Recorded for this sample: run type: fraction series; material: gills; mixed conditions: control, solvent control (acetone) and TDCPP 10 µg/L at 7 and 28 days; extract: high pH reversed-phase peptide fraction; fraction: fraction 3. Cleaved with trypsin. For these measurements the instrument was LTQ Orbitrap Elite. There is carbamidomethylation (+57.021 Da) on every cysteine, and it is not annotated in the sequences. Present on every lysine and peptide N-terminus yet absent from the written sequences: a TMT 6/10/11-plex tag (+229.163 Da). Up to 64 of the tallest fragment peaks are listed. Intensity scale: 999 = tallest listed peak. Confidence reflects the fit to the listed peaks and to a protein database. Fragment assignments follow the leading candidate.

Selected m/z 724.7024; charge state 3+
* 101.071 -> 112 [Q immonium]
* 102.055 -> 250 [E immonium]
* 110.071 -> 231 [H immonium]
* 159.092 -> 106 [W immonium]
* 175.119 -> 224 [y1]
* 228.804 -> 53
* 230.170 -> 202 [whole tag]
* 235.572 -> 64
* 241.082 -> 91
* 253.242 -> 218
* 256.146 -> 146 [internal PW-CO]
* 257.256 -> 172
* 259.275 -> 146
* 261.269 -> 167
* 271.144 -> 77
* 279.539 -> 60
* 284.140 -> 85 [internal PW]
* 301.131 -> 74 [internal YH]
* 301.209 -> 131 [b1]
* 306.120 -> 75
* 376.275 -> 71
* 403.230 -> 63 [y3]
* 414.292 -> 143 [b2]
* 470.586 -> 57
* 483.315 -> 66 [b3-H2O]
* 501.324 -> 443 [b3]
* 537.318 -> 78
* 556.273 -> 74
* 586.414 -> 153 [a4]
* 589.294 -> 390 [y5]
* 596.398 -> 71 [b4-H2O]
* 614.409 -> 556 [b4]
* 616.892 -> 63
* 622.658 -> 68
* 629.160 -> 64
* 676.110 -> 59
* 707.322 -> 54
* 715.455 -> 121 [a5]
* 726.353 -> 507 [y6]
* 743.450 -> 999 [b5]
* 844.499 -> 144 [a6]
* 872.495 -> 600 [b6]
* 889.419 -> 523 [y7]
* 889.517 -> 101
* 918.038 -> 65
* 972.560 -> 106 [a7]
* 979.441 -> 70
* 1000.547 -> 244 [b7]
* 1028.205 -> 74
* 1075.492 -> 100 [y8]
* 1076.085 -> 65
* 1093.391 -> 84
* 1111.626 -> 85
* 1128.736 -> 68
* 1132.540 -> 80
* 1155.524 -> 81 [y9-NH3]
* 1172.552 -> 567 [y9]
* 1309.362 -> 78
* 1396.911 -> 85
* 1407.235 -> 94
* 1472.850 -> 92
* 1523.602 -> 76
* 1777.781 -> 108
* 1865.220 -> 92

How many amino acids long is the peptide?
Length: 16 residues.

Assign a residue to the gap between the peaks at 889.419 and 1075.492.
Gap 186.073: tryptophan (W), residue mass 186.079.

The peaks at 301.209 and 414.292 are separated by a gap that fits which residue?
Spacing 113.083 -> leucine or isoleucine (L/I), residue mass 113.084.

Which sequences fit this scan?
ALSLEEQPWYHGEIDR (prob. 99%)

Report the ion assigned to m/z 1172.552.
The peak at m/z 1172.552 is y9: the last 9 residues (PWYHGEIDR), charge 1+.

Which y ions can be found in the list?
y1, y3, y5, y6, y7, y8 and y9.

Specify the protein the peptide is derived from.
B-cell linker protein (MGAL_10B006980, A0A8B6CZQ8), residues 202 to 217.